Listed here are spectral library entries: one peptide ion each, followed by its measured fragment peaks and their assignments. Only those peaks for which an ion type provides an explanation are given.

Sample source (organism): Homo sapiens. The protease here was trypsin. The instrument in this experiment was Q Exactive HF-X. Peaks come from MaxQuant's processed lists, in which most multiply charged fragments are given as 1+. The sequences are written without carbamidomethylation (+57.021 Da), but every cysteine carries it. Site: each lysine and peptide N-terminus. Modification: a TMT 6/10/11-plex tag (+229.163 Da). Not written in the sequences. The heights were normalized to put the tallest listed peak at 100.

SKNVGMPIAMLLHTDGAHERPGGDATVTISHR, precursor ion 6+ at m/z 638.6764
104.053	10 "M immonium"
110.072	57 "H immonium"
175.119	31 "y1"
183.150	10 "int. PI-CO"
211.145	6 "int. PI"
225.099	8 "int. SH"
230.171	28 "cleaved tag"
282.182	8 "int. PIA"
312.179	6 "y2"
382.184	8 "y3-NH3"
399.211	40 "y3"
512.295	27 "y4"
613.343	53 "y5"
712.412	9 "y6"
859.578	10 "a4"
887.572	6 "b4"
944.595	42 "b5"
1047.641	22 "a6"
1075.636	97 "b6"
1172.688	12 "b7"
1285.773	39 "b8"
1356.811	100 "b9"
1487.852	53 "b10"
1600.937	24 "b11"
1714.022	7 "b12"
1760.886	6 "y17"
2925.530	7 "b24-H2O"
2943.540	26 "b24"
3097.614	9 "b26-H2O"
Confidence in the match: near certain, 99%

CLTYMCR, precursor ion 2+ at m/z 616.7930
104.053	17 "M immonium"
112.087	13 "R-NH3 immonium"
133.043	20 "C(cam) immonium"
136.076	38 "Y immonium"
158.093	18 "y1-NH3"
175.119	61 "y1"
230.171	100 "cleaved tag"
237.124	4 "int. TY-CO"
265.119	5 "int. TY"
292.079	7 "int. MC"
318.124	34 "y2-NH3"
335.150	7 "y2"
362.207	24 "a1"
390.202	37 "b1"
449.165	14 "y3-NH3"
466.191	5 "y3"
475.291	7 "a2"
503.286	24 "b2"
576.339	7 "a3"
586.323	18 "b3-H2O"
604.334	50 "b3"
612.229	6 "y4-NH3"
629.255	6 "y4"
730.303	10 "y5"
739.402	13 "a4"
749.387	13 "b4-H2O"
767.398	31 "b4"
843.388	14 "y6"
898.438	9 "b5"
1232.582	51 "prec"
Confidence in the match: near certain, 99%

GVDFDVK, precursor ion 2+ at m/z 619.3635
120.081	7 "F immonium"
230.171	100 "cleaved tag"
259.197	4 "a1"
287.192	20 "b1"
358.266	14 "a2"
376.277	31 "y1"
386.261	13 "b2"
475.345	43 "y2"
501.288	46 "b3"
590.372	7 "y3"
648.357	5 "b4"
737.442	15 "y4"
763.385	48 "b5"
852.470	5 "y5"
862.453	8 "b6"
1237.723	71 "prec"
Confidence in the match: near certain, 99%

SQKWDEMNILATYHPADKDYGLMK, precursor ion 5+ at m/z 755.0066
104.053	3 "M immonium"
110.072	54 "H immonium"
136.076	26 "Y immonium"
230.171	46 "cleaved tag"
376.277	25 "y1"
507.318	7 "y2"
677.424	5 "y4"
802.522	3 "b3"
840.489	8 "y5"
1103.628	25 "b5"
1232.672	23 "b6"
1312.773	14 "y7"
1363.713	17 "b7"
1427.799	5 "y8"
1449.761	8 "a8"
1477.756	86 "b8"
1498.836	8 "y9"
1562.846	10 "a9"
1577.879	4 "y10-H2O"
1590.842	54 "b9"
1595.892	100 "y10"
1703.927	24 "b10"
1714.941	7 "y11-H2O"
1732.952	10 "y11"
1774.963	18 "b11"
1858.001	21 "b12-H2O"
1876.016	6 "b12"
Confidence in the match: near certain, 99%

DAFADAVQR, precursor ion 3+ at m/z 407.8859
120.081	100 "F immonium"
158.093	9 "y1-NH3"
175.119	94 "y1"
230.171	14 "cleaved tag"
286.152	16 "y2-NH3"
303.178	28 "y2"
345.198	36 "b1"
388.240	30 "a2"
402.247	23 "y3"
416.236	75 "b2"
473.284	26 "y4"
535.309	21 "a3"
563.304	49 "b3"
588.312	22 "y5"
634.341	10 "b4"
659.350	8 "y6"
749.369	15 "b5"
Confidence in the match: near certain, 99%

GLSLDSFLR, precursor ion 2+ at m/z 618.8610
112.087	9 "R-NH3 immonium"
120.081	70 "F immonium"
158.093	17 "y1-NH3"
175.119	83 "y1"
230.171	100 "cleaved tag"
271.177	18 "y2-NH3"
287.195	24 "b1"
316.151	4 "int. SLD"
372.282	9 "a2"
400.276	11 "b2"
487.309	22 "b3"
522.305	66 "y4"
572.398	5 "a4"
600.393	11 "b4"
715.421	52 "b5"
784.442	10 "b6-H2O"
802.453	32 "b6"
837.449	6 "y7"
921.526	12 "a7"
949.521	14 "b7"
1236.712	77 "prec"
Confidence in the match: near certain, 99%